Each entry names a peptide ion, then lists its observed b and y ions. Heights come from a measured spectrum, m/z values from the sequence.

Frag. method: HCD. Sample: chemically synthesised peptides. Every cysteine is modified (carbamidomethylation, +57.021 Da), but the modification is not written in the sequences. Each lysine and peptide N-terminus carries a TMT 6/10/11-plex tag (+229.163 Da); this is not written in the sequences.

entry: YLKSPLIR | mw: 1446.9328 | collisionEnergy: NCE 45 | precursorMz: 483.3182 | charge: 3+
175.119 : 999 <y1>
288.203 : 80 <y2>
393.234 : 480 <b1>
401.287 : 20 <y3>
432.291 : 559 <b3^2>
471.819 : 20 <y6^2>
475.807 : 659 <b4^2>
498.340 : 210 <y4>
506.318 : 210 <b2>
524.334 : 70 <b5^2>
528.361 : 60 <y7^2>
580.876 : 70 <b6^2>
585.372 : 140 <y5>
863.576 : 30 <b3>
942.630 : 20 <y6>
950.608 : 10 <b4>
1055.714 : 20 <y7>

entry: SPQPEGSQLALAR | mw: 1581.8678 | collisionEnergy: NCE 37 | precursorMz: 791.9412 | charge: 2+
175.119 : 310 <y1>
246.156 : 50 <y2>
317.202 : 839 <b1>
359.240 : 50 <y3>
414.255 : 10 <b2>
430.277 : 80 <y4>
521.288 : 80 <y10^2>
542.314 : 559 <b3>
543.361 : 30 <y5>
633.844 : 30 <y12^2>
671.420 : 40 <y6>
758.452 : 30 <y7>
768.409 : 160 <b5>
815.473 : 350 <y8>
825.430 : 50 <b6>
912.462 : 70 <b7>
944.516 : 80 <y9>
1040.521 : 150 <b8>
1041.569 : 999 <y10>
1153.605 : 90 <b9>
1169.627 : 70 <y11>
1224.642 : 130 <b10>
1266.680 : 979 <y12>
1337.726 : 40 <b11>

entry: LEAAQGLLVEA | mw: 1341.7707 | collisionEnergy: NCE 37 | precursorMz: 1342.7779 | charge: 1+
343.254 : 370 <b1>
472.297 : 899 <b2>
543.334 : 799 <b3>
614.371 : 679 <b4>
742.430 : 569 <b5>
799.451 : 999 <b6>
912.535 : 599 <b7>
1025.619 : 280 <b8>
1124.688 : 70 <b9>
1253.730 : 20 <b10>

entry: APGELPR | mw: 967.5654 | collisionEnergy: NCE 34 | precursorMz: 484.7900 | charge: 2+
175.119 : 350 <y1>
272.172 : 190 <y2>
301.207 : 999 <b1>
334.690 : 60 <y6^2>
385.256 : 529 <y3>
398.260 : 10 <b2>
455.282 : 50 <b3>
514.298 : 10 <y4>
571.320 : 40 <y5>
584.324 : 739 <b4>
668.373 : 729 <y6>
697.408 : 460 <b5>

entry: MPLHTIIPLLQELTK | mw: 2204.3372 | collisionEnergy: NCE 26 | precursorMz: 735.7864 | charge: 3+
354.707 : 50 <b4^2>
361.211 : 10 <b1>
376.276 : 180 <y1>
405.231 : 330 <b5^2>
424.258 : 30 <y5^2>
461.773 : 639 <b6^2>
477.323 : 370 <y2>
480.800 : 20 <y6^2>
518.315 : 999 <b7^2>
566.841 : 90 <b8^2>
571.348 : 30 <b3>
585.868 : 709 <y8^2>
590.407 : 290 <y3>
623.383 : 290 <b9^2>
642.410 : 110 <y9^2>
679.925 : 270 <b10^2>
708.406 : 50 <b4>
719.450 : 290 <y4>
743.954 : 230 <b11^2>
808.476 : 440 <b12^2>
809.454 : 110 <b5>
847.509 : 350 <y5>
865.018 : 180 <b13^2>
915.542 : 70 <b14^2>
922.538 : 110 <b6>
960.593 : 150 <y6>
1035.622 : 519 <b7>
1073.677 : 50 <y7>
1170.729 : 739 <y8>
1245.759 : 20 <b9>
1283.814 : 70 <y9>
1358.843 : 30 <b10>
1396.898 : 10 <y10>

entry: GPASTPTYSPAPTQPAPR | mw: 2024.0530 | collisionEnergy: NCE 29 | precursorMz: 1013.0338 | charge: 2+
175.119 : 30 <y1>
272.172 : 80 <y2>
287.192 : 260 <b1>
343.209 : 10 <y3>
384.244 : 30 <b2>
440.262 : 200 <y4>
455.282 : 200 <b3>
542.314 : 360 <b4>
568.320 : 40 <y5>
643.361 : 709 <b5>
669.368 : 10 <y6>
691.857 : 20 <y13^2>
766.421 : 190 <y7>
837.458 : 30 <y8>
841.462 : 110 <b7>
869.942 : 60 <y17^2>
934.510 : 340 <y9>
1021.543 : 250 <y10>
1091.557 : 290 <b9>
1184.606 : 100 <y11>
1259.647 : 260 <b11>
1285.654 : 50 <y12>
1382.706 : 999 <y13>
1457.747 : 40 <b13>
1483.754 : 180 <y14>
1570.786 : 150 <y15>
1585.806 : 110 <b14>
1641.823 : 30 <y16>
1738.876 : 150 <y17>
1753.896 : 40 <b16>
1850.949 : 30 <b17>

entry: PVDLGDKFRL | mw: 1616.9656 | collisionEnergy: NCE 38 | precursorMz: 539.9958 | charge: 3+
132.102 : 16 <y1>
288.203 : 16 <y2>
396.768 : 360 <y4^2>
426.291 : 65 <b2>
435.271 : 16 <y3>
454.282 : 33 <y5^2>
482.793 : 410 <y6^2>
539.335 : 999 <y7^2>
541.318 : 901 <b3>
592.358 : 213 <b7^2>
596.848 : 33 <y8^2>
646.382 : 33 <y9^2>
654.402 : 33 <b4>
665.892 : 131 <b8^2>
711.424 : 33 <b5>
792.529 : 16 <y4>
826.451 : 164 <b6>
964.578 : 33 <y6>
1192.689 : 16 <y8>